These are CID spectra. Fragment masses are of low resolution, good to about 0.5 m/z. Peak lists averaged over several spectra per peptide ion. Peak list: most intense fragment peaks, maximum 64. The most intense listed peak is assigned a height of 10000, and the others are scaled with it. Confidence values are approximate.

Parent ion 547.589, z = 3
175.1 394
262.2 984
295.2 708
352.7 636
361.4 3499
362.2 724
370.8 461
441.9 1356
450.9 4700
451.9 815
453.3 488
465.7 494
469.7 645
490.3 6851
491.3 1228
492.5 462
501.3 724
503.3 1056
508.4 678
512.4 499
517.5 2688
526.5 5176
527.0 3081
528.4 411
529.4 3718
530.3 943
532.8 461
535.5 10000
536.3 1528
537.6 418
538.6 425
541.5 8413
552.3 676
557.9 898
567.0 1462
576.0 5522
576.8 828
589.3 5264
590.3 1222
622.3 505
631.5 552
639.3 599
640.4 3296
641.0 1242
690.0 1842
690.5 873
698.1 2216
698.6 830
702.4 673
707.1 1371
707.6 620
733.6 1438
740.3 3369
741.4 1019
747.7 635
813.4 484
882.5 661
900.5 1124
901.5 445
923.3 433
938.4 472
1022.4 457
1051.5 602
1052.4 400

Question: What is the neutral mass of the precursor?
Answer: (m/z − 1.00728) × 3 = 1639.745 Da.

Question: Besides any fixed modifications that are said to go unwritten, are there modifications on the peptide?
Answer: Yes, report oxidation on M1.

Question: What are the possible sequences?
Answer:
1. M(ox)CIQGNQFNVEVSR (prob. 99%)

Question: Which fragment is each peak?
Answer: 175.1 -> y1; 262.2 -> y2; 361.4 -> y3; 490.3 -> y4; 589.3 -> y5; 295.2 -> y5^2; 639.3 -> y11^2; 747.7 -> y13^2; 938.4 -> b8; 469.7 -> b8^2; 526.5 -> b9^2; 641.0 -> b11^2; 690.5 -> b12^2; 362.2 -> y3+i; 491.3 -> y4+i; 590.3 -> y5+i

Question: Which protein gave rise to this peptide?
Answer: Gamma-aminobutyric acid receptor subunit pi (Gabrp, O09028), residues 19 to 32.